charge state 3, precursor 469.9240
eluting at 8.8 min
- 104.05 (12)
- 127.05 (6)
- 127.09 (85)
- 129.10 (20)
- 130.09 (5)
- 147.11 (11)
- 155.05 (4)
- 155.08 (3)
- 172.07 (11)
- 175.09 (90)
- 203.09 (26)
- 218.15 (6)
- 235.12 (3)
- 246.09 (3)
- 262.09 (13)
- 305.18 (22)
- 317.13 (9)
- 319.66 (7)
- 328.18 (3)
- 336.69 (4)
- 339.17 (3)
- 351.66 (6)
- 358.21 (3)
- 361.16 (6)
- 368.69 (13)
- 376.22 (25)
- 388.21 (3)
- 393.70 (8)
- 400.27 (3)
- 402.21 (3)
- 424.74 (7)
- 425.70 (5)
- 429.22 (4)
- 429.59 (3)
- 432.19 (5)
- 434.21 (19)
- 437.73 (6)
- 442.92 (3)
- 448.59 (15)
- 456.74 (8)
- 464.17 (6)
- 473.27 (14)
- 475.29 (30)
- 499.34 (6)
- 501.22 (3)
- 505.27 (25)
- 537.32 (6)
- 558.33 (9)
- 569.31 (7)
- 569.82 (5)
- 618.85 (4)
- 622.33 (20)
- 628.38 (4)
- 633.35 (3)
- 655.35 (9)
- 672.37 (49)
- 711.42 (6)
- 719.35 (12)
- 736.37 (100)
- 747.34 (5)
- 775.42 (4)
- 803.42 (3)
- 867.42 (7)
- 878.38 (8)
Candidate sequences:
* GNVKPHM(+15.99)EVKPR 90%
Modified residues: oxidation on M7 | Formula: C60H102N20O17S | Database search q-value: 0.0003 | Specificity: one end was not made by the enzyme | Order not fixed by the main ion series: G1-N2, K10-R12
Fragment assignments:
- 104.05 (12) "Imm-M"
- 127.05 (6) "unknown"
- 127.09 (85) "unknown"
- 129.10 (20) "unknown"
- 130.09 (5) "unknown"
- 147.11 (11) "unknown"
- 155.05 (4) "b2-NH3+"
- 155.08 (3) "unknown"
- 172.07 (11) "b2+"
- 175.09 (90) "unknown"
- 203.09 (26) "unknown"
- 218.15 (6) "unknown"
- 235.12 (3) "unknown"
- 246.09 (3) "unknown"
- 262.09 (13) "unknown"
- 305.18 (22) "unknown"
- 317.13 (9) "unknown"
- 319.66 (7) "unknown"
- 328.18 (3) "unknown"
- 336.69 (4) "unknown"
- 339.17 (3) "unknown"
- 351.66 (6) "unknown"
- 358.21 (3) "unknown"
- 361.16 (6) "unknown"
- 368.69 (13) "unknown"
- 376.22 (25) "unknown"
- 388.21 (3) "y6++"
- 393.70 (8) "unknown"
- 400.27 (3) "y3+"
- 402.21 (3) "unknown"
- 424.74 (7) "y7-CH4SO++"
- 425.70 (5) "unknown"
- 429.22 (4) "unknown"
- 429.59 (3) "unknown"
- 432.19 (5) "unknown"
- 434.21 (19) "unknown"
- 437.73 (6) "unknown"
- 442.92 (3) "unknown"
- 448.59 (15) "precursor-CH4SO+++"
- 456.74 (8) "y7++"
- 464.17 (6) "unknown"
- 473.27 (14) "y8-CH4SO++"
- 475.29 (30) "unknown"
- 499.34 (6) "y4+"
- 501.22 (3) "unknown"
- 505.27 (25) "y8++"
- 537.32 (6) "y9-CH4SO++"
- 558.33 (9) "unknown"
- 569.31 (7) "y9++"
- 569.82 (5) "unknown"
- 618.85 (4) "y10++"
- 622.33 (20) "unknown"
- 628.38 (4) "y5+"
- 633.35 (3) "b6+"
- 655.35 (9) "unknown"
- 672.37 (49) "unknown"
- 711.42 (6) "y6-CH4SO+"
- 719.35 (12) "unknown"
- 736.37 (100) "unknown"
- 747.34 (5) "unknown"
- 775.42 (4) "y6+"
- 803.42 (3) "unknown"
- 867.42 (7) "unknown"
- 878.38 (8) "unknown"

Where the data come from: The digesting enzyme was trypsin. MS2 spectra: HCD, acquired on Orbitrap Exploris 480.